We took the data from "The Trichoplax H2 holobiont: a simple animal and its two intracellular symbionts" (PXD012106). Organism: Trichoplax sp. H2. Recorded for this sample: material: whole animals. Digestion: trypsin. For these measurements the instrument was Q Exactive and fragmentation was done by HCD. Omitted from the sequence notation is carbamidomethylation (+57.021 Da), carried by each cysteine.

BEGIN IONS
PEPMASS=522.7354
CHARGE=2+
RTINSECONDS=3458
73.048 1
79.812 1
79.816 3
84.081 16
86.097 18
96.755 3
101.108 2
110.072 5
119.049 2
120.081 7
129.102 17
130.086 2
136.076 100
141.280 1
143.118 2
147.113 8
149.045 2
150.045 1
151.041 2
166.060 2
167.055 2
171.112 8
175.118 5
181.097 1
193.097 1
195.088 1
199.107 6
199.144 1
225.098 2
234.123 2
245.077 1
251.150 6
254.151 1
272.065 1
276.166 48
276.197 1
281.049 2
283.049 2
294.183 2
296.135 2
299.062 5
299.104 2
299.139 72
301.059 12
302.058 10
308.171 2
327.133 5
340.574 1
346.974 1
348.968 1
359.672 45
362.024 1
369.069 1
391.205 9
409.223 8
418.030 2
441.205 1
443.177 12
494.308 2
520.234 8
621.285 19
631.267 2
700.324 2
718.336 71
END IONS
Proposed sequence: YYPTEDTR
ID confidence: firm, 99%
PTMs: none
Error: +0.2 ppm
Backbone bonds with an ion: 6 of 7
Protein: Large ribosomal subunit protein eL6 (TRIADDRAFT_37142, B3RMU2)
Residues: 72-79
Precursor neutral mass: 1043.456 Da
What each peak is: imm(Y) 136.076; internal PT-CO 171.112; y1 175.118; internal PT-H2O 181.097; internal PT 199.107; internal ED 245.077; y2 276.166; a2 299.139; b2 327.133; y6^2+ 359.672; y7^2+ 441.205; internal PTED 443.177; y4 520.234; y5 621.285; y6-H2O 700.324; y6 718.336